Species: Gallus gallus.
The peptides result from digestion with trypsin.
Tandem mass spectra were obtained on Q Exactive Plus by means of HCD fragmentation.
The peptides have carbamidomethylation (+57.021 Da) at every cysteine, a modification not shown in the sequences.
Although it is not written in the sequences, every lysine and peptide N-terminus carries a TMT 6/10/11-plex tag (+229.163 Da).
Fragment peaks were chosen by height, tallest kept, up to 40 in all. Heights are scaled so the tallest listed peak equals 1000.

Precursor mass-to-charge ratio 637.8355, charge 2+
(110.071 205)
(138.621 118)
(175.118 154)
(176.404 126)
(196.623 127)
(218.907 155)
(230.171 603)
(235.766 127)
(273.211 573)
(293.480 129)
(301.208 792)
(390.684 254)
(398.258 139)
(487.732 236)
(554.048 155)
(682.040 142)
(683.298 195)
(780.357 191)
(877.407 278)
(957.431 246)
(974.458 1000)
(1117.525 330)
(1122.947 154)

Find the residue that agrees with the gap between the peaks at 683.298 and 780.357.
Peak-to-peak difference 97.059; matches proline (P), residue mass 97.053.

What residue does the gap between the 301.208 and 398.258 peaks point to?
With a residue mass of 97.053, proline (P) matches the gap of 97.050.

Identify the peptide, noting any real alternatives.
APPPPCHNR
Chance of being right: 98%

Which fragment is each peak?
175.118 is y(1); 683.298 is y(5); 780.357 is y(6); 390.684 is y(6)++; 877.407 is y(7); 974.458 is y(8); 487.732 is y(8)++; 301.208 is b(1); 398.258 is b(2); 957.431 is y(8)-NH3; 273.211 is a(1); 110.071 is immonium H; 230.171 is tag ion